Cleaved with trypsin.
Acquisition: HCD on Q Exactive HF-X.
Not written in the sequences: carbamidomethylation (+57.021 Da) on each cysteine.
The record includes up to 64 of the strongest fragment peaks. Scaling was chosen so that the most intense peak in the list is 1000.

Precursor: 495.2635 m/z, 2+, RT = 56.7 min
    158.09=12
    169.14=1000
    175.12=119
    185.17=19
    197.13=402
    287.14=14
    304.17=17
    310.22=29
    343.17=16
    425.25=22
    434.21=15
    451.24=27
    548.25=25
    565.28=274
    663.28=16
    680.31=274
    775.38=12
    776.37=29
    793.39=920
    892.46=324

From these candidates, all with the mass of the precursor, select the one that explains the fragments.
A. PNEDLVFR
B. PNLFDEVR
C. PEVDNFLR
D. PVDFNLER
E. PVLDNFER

PVLDNFER, labeled E.

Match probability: 99%
Peak identities: 175.12: y1 | 304.17: y2 | 451.24: y3 | 565.28: y4 | 680.31: y5 | 793.39: y6 | 892.46: y7 | 197.13: b2 | 310.22: b3 | 425.25: b4 | 158.09: y1-NH3 | 287.14: y2-NH3 | 434.21: y3-NH3 | 548.25: y4-NH3 | 663.28: y5-NH3 | 775.38: y6-H2O | 776.37: y6-NH3 | 169.14: a2 | 343.17: LDN internal